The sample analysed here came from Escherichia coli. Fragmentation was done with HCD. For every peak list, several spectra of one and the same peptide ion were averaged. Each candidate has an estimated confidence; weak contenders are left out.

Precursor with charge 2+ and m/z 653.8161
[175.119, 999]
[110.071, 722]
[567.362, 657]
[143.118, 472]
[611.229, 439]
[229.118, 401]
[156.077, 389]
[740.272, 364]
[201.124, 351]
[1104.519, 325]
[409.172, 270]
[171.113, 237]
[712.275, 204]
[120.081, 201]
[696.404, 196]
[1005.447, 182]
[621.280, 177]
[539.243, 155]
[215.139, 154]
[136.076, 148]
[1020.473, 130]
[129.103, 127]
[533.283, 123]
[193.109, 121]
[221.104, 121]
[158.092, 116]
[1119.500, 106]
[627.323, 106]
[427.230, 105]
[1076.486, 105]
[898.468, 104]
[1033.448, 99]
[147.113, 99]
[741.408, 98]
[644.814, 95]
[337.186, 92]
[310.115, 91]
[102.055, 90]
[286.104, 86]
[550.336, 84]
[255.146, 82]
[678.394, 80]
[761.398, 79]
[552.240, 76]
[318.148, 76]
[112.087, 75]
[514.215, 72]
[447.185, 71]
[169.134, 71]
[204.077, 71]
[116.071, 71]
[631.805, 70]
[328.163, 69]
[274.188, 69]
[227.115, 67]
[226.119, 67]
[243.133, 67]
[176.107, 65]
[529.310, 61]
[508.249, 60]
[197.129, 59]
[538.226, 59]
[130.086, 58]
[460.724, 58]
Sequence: AVTDSDEPPVVR with a sodium ion in place of a proton (+21.982 Da) (unlocalised) (99%)
Protein's organism: Escherichia coli
Explained peaks: 102.055 = immonium E, 112.087 = immonium R-NH3, 143.118 = a2, 158.092 = y1-NH3, 169.134 = PV-CO internal, 171.113 = b2, 175.119 = y1, 197.129 = PV internal, 201.124 = VT internal, 274.188 = y2, 409.172 = b4, 550.336 = y5-NH3, 567.362 = y5, 611.229 = b6, 644.814 = p-H2O²⁺, 678.394 = y6-H2O, 696.404 = y6, 712.275 = a7, 740.272 = b7, 898.468 = y8, 1005.447 = a10, 1033.448 = b10, 1119.500 = y10-NH3